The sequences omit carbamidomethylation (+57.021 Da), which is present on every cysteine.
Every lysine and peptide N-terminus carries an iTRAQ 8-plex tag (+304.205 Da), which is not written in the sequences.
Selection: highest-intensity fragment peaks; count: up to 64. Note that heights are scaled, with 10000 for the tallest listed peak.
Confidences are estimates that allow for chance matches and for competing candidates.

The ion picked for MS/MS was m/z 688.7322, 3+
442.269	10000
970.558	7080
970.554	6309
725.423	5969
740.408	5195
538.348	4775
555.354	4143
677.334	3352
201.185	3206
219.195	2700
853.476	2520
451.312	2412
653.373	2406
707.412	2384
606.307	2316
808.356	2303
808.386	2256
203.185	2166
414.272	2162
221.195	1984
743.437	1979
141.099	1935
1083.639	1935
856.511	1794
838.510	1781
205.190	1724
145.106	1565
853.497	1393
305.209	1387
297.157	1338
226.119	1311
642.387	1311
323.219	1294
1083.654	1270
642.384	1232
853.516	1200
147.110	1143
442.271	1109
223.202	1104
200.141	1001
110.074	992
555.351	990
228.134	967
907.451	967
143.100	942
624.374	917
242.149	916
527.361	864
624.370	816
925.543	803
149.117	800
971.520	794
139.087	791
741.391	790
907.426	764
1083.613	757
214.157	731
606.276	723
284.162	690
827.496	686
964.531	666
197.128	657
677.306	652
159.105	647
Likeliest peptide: HISTLNIQLSDSK - high
Modifications: only the fixed ones
Formula: C76[13C]14H154N24[15N]2O28
Calculated monoisotopic mass: 2063.1836 Da
Explained intensity: 40%
Bonds covered: 12 of 12
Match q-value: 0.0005
From protein: Myosin heavy chain 11 (MYH11, A0ABI7XLU1)
Taxon: Felis catus
Measured neutral mass: 2063.175 Da
Fragment matches: H immonium (110.074) | whole tag (305.209) | a(1) (414.272) | b(1) (442.271) | y(1) (451.312) | a(2) (527.361) | y(2) (538.348) | b(2) (555.354) | b(3)-H2O (624.374) | b(3) (642.387) | y(3) (653.373) | b(4)-H2O (725.423) | y(4) (740.408) | b(4) (743.437) | b(5)-H2O (838.510) | y(5) (853.497) | b(5) (856.511) | y(6)-NH3 (964.531) | b(6) (970.558) | b(7) (1083.654)

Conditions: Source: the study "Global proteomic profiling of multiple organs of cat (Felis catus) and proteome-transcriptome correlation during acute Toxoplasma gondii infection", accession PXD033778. The biological source of the sample is Felis catus. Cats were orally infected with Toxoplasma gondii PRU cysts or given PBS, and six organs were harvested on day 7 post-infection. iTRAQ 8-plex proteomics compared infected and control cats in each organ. Experimental condition: time: 7 days post-infection. The protein sample was treated with trypsin for digestion. What were the spectra measured on? TripleTOF 5600.